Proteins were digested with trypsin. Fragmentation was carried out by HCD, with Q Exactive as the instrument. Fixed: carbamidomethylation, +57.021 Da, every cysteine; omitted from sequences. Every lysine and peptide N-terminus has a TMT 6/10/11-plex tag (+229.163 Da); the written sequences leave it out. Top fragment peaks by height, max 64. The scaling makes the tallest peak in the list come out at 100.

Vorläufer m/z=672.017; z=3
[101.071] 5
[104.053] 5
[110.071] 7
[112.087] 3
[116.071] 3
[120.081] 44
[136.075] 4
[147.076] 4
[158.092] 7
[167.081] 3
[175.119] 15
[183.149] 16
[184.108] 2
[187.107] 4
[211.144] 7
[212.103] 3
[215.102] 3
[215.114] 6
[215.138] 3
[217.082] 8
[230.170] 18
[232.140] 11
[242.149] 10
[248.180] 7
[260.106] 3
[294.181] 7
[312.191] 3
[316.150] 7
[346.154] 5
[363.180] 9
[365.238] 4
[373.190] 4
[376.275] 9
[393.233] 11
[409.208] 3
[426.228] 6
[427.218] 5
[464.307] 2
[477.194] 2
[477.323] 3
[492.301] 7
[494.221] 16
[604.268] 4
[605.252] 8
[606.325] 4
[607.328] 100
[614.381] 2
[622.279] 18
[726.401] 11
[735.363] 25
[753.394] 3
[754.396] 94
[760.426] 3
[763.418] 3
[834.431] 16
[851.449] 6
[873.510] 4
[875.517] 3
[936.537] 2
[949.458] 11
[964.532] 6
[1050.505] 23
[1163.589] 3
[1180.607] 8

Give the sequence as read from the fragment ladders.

Neutral precursor mass: 2013.029 Da, from m/z 672.017 at charge 3+.

With water plus a proton (19.018) as the starting point, the y ladder from the C-terminus reads:
y1 175.119: +156.101 = R
y2 232.140: +57.021 = G
y3 363.180: +131.040 = M
y4 494.221: +131.041 = M
y5 622.279: +128.058 = Q
y6 735.363: +113.084 = L/I
y7 834.431: +99.068 = V
y8 949.458: +115.027 = D
y9 1050.505: +101.047 = T
y10 1163.589: +113.084 = L/I
Remaining mass between the last y ion and MH+: 850.45 = a stretch of undetermined residues

The b series is read from the N-terminus and starts from a proton (1.007):
b1 393.233: +392.226 = Y with the terminal +229.16
b2 492.301: +99.068 = V
b3 607.328: +115.027 = D
b4 754.396: +147.068 = F
b5 851.449: +97.053 = P
b6 964.532: +113.083 = L/I
b8 1180.607: +216.075 = perhaps D + T, or E + S (order unknown)

Calculated mass 2013.027 Da; matched peptide YVDFPITDVLQMMGR. The mass differences alone cannot distinguish L from I.

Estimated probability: 0.99
Fragment ions: 175.12 y1, 232.14 y2, 363.18 y3, 494.22 y4, 622.28 y5, 735.36 y6, 834.43 y7, 949.46 y8, 1050.51 y9, 1163.59 y10, 393.23 b1, 492.30 b2, 607.33 b3, 754.40 b4, 851.45 b5, 964.53 b6, 1180.61 b8, 158.09 y1-NH3, 215.11 y2-NH3, 346.15 y3-NH3, 477.19 y4-NH3, 605.25 y5-NH3, 409.21 y7-NH3++, 365.24 a1, 464.31 a2, 726.40 a4, 936.54 a6, 183.15 int(PI-CO), 187.11 int(VD-CO), 211.14 int(PI), 215.10 int(VD), 215.14 int(IT), 217.08 int(TD), 242.15 int(LQ), 260.11 int(QM), 294.18 int(PIT-H2O), 312.19 int(PIT), 316.15 int(TDV), 373.19 int(LQM), 427.22 int(PITD), 101.07 Imm-Q, 104.05 Imm-M, 112.09 Imm-R-NH3, 120.08 Imm-F, 136.08 Imm-Y, 230.17 cleaved tag